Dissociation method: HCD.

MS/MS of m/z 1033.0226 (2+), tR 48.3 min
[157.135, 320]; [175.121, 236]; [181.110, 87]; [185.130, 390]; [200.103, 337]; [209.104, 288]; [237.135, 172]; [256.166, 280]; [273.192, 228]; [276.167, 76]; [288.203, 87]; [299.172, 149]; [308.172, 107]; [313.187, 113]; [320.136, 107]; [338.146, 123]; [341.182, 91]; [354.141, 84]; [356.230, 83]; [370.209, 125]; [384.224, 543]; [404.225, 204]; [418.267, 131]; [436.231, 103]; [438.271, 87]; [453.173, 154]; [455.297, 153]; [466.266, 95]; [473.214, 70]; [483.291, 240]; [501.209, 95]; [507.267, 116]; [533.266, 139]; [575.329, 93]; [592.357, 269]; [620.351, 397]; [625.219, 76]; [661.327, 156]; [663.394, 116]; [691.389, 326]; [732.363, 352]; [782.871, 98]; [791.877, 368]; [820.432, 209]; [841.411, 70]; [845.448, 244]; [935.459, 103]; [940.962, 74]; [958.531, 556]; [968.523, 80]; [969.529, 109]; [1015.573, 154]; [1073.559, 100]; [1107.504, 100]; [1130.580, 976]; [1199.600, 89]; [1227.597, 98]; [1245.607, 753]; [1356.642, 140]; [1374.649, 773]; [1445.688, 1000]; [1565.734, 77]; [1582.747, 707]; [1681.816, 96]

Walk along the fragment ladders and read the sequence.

The precursor ion at m/z 1033.0226 carries charge 2+, so its neutral mass is 2064.031 Da.

Reading the y ions from the C-terminus, with water plus a proton (19.018) as the start:
y1 175.121: +156.103 = R
y2 276.167: +101.046 = T
y3 404.225: +128.058 = Q
y4 533.266: +129.041 = E
y5 661.327: +128.061 = Q
y6 732.363: +71.036 = A
y7 845.448: +113.085 = L/I
y8 958.531: +113.083 = L/I
y9 1073.559: +115.028 = D
y10 1130.580: +57.021 = G
y11 1245.607: +115.027 = possibly D
y12 1374.649: +129.042 = E
y13 1445.688: +71.039 = A
y14 1582.747: +137.059 = H
y15 1681.816: +99.069 = V
From the final y ion to the whole peptide (MH+): 383.22 = a gap (residues unknown)

For the b series, read from the N-terminus and start from a proton (1.007):
b2 185.130: +184.123 = possibly A + L/I (order not shown)
b3 256.166: +71.036 = A
b4 384.224: +128.058 = Q
b5 483.291: +99.067 = V
b6 620.351: +137.060 = H
b7 691.389: +71.038 = A
b8 820.432: +129.043 = E
b9 935.459: +115.027 = possibly D
b11 1107.504: +172.045 = possibly D + G (order not shown)

These singly charged ions give only part of the sequence: {184.123}AQVHAE{115.027}GDLLAQEQTR. L is written for L/I.

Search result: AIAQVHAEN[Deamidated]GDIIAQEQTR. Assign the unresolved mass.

- AI: calculated 184.121, observed 184.123
- N[Deamidated]: calculated 115.027, observed 115.027
Whole peptide: calculated 2064.024 Da, measured 2064.031.

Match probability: 99%
What each peak is:
ion	m/z
y13	1445.688
y10	1130.580
y12	1374.649
y11	1245.607
y14	1582.747
y8	958.531
b4	384.224
b6	620.351
b2	185.130
y14++	791.877
y6	732.363
internal AQ	200.103
b7	691.389
a2	157.135
internal HA	209.104
b3	256.166
a6	592.357
y7	845.448
b5	483.291
y1	175.121
b8	820.432
y3	404.225
internal VH	237.135
y5	661.327
internal HAEN[Deamidated]	453.173
a5	455.297
internal AQV	299.172
y12-H2O	1356.642
y4	533.266
internal HAE	338.146
a7	663.394
internal IAQ	313.187
internal VHA	308.172
internal HAE-H2O	320.136
internal AQVH	436.231
b9	935.459
b11	1107.504
y9	1073.559
y14-H2O++	782.871
y11-H2O	1227.597
y15	1681.816
b5-NH3	466.266
internal HA-CO	181.110
a4	356.230
y14-NH3	1565.734
y2	276.167
y17++	940.962
y15++	841.411